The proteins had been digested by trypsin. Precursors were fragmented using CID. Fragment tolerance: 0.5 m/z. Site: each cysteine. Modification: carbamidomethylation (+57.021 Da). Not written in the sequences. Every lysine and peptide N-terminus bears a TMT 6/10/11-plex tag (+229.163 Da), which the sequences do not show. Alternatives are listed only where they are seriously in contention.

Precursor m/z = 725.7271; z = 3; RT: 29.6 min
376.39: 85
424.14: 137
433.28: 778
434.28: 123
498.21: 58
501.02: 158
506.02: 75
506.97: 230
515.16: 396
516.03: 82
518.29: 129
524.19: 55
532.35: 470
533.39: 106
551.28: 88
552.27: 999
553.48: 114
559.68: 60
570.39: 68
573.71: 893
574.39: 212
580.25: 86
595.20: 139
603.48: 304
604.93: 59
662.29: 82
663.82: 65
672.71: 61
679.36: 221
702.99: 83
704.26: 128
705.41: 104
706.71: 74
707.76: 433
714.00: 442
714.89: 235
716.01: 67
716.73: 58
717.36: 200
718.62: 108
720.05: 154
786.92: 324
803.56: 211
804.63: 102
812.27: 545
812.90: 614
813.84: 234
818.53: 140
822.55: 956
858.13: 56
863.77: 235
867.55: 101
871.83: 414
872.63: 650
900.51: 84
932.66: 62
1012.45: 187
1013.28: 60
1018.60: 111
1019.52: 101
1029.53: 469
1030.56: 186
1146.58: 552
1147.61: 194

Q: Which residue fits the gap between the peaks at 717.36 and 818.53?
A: The peaks are 101.17 apart, matching threonine (T) with residue mass 101.05.

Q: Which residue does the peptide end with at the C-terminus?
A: Lysine (K)

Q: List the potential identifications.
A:
1. GHQPPGSQQPNTNAVGK 0.99

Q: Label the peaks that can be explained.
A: 376.39 y1, 433.28 y2, 532.35 y3, 603.48 y4, 717.36 y5, 818.53 y6, 932.66 y7, 1029.53 y8, 515.16 y8(2+), 812.90 y14(2+), 424.14 b2, 552.27 b3, 1018.60 b8, 1146.58 b9, 573.71 b9(2+), 679.36 b11(2+), 786.92 b13(2+), 822.55 b14(2+), 871.83 b15(2+), 900.51 b16(2+), 570.39 y9-H2O(2+), 867.55 y15-H2O(2+), 803.56 b6 or y14-H2O(2+), 720.05 precursor-H2O(3+), 434.28 y2 isotope, 533.39 y3 isotope, 1030.56 y8 isotope, 1147.61 b9 isotope

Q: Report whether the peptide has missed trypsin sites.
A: No missed sites.

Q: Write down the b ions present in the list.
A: b2, b3, b8, b9, b11, b13, b14, b15 and b16.